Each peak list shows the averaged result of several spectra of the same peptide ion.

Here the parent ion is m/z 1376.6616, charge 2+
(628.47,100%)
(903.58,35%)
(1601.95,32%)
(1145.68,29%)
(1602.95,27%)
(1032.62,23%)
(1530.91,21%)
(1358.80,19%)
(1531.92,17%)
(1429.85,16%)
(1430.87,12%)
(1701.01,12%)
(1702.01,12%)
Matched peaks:
y6 628.47
y9 903.58
y10 1032.62
y11 1145.68
y13 1358.80
y14 1429.85
y15 1530.91
y16 1601.95
y17 1701.01
y14+i 1430.87
y15+i 1531.92
y16+i 1602.95
y17+i 1702.01
Sequence: TDSEGGFETGAVATANVLESSTPVIDGK 90%
PTMs: none; Formula: C116H186N30O47; Calculated monoisotopic mass: 2751.3087 Da; Matched intensity: 100%; Backbone bonds with an ion: 9 of 27; Residues whose order the peaks leave open: T1-A11, N16-V17, S20-T22, P23-K28

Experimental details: Source organism: Zea mays. Dissociation method: HCD. Low-resolution MS/MS; allow 0.5 m/z on fragment masses.